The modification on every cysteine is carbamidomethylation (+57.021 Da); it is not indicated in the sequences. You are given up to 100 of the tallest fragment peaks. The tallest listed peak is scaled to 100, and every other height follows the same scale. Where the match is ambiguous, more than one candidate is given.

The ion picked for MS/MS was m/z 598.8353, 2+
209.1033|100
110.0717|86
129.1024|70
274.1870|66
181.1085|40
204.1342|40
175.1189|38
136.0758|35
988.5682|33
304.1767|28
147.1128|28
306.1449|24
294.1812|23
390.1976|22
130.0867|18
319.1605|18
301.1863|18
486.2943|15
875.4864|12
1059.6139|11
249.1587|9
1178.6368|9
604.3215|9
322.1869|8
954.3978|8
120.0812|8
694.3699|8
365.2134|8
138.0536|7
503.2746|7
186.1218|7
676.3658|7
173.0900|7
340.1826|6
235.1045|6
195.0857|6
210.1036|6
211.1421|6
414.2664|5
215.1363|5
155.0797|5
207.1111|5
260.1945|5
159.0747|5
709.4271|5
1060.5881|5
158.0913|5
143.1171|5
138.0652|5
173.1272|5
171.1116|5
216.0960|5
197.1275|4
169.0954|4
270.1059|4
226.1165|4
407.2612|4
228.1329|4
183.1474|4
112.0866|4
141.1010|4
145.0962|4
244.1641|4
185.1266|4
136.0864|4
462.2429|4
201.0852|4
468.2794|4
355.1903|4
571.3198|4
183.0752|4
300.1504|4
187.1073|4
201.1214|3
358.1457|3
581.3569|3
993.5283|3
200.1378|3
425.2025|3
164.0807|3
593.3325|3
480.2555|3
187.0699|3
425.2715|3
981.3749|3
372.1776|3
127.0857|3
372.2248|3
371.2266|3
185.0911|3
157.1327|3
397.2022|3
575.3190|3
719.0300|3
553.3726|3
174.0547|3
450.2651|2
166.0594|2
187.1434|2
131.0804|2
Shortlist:
1. HALGTITIAN[+0.9840]GK (99%)
Monoisotopic mass: 1195.6561 Da
Cleavages seen: 10 of 11
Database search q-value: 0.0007
Protein: PsbP C-terminal domain-containing protein (LOC100840391, A0A0Q3SFS4)
Protein positions: 250-261
Ion assignments: 147.11 = y1, 204.13 = y2, 319.16 = y3, 390.20 = y4, 503.27 = y5, 604.32 = y6, 875.49 = y9, 988.57 = y10, 1059.61 = y11, 209.10 = b2, 322.19 = b3, 480.26 = b5, 593.33 = b6, 993.53 = b10, 129.10 = y1-H2O, 130.09 = y1-NH3, 186.12 = y2-H2O, 187.11 = y2-NH3, 304.18 = b3-H2O, 462.24 = b5-H2O, 181.11 = a2, 131.08 = GT-CO internal, 143.12 = LG-CO internal, 157.13 = AL-CO internal, 159.07 = GT internal, 171.11 = LG internal, 185.13 = AL internal, 187.07 = AN[+0.9840] internal, 110.07 = immonium H

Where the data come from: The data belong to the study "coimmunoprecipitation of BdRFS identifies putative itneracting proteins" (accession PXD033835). The sample was taken from Brachypodium distachyon. The study looks for proteins that interact with the Brachypodium distachyon Regulator of Stress and Flowering protein (BdRFS) in healthy leaf tissue. An N-terminally His-SUMO-tagged BdRFS, truncated by its first 45 residues to make it soluble, was used as bait for co-immunoprecipitation, and the eluted proteins were identified by LC-MS/MS. Conditions of this sample: material: leaf; health: healthy; extract: co-immunoprecipitation eluate, in-gel trypsin digest. The digesting enzyme was trypsin. MS/MS acquired on Q Exactive HF. Processing: isotope clusters collapsed and converted to charge 1; other peaks left as measured.